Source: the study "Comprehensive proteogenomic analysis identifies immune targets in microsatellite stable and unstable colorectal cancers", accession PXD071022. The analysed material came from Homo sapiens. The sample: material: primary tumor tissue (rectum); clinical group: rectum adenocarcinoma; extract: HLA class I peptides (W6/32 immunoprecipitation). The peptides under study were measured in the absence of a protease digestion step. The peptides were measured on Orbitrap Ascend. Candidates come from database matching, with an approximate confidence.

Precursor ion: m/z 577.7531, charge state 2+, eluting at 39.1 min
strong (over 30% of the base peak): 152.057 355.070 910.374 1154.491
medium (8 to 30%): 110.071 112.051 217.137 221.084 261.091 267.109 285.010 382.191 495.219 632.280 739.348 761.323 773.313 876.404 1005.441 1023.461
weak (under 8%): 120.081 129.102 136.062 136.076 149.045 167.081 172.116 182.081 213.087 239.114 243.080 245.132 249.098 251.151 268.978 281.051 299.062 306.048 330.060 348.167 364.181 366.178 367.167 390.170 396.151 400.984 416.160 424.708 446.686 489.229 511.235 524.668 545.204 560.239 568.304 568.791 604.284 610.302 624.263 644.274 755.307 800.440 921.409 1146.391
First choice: MIHEVEHEM - confident
Elemental formula: C48H75N13O16S2
Calculated mass: 1153.4896 Da
Share of listed intensity explained: 58%
Bonds covered: 8 of 8
Source protein: Spindle and centriole-associated protein 1 (SPICE1, Q8N0Z3)
Protein positions: 337-345
Protein's organism: Homo sapiens
Measured neutral mass: 1153.492 Da
Peak annotations: 416.16: y(3) +HEM, 545.20: y(4) +E, 644.27: y(5) +V, 773.31: y(6) +E, 910.37: y(7) +H, 1023.46: y(8) +I, 245.13: b(2) +MI, 382.19: b(3) +H, 511.24: b(4) +E, 610.30: b(5) +V, 739.35: b(6) +E, 876.40: b(7) +H, 1005.44: b(8) +E, 261.09: y(2)-H2O, 755.31: y(6)-H2O, 446.69: y(7)-H2O²⁺, 364.18: b(3)-H2O, 217.14: a(2), 1154.49: p, 239.11: internal HE-CO, 249.10: internal HE-H2O, 251.15: internal IH, 267.11: internal HE, 348.17: internal HEV-H2O, 366.18: internal HEV, 396.15: internal EHE, 495.22: internal HEVE, 110.07: immonium H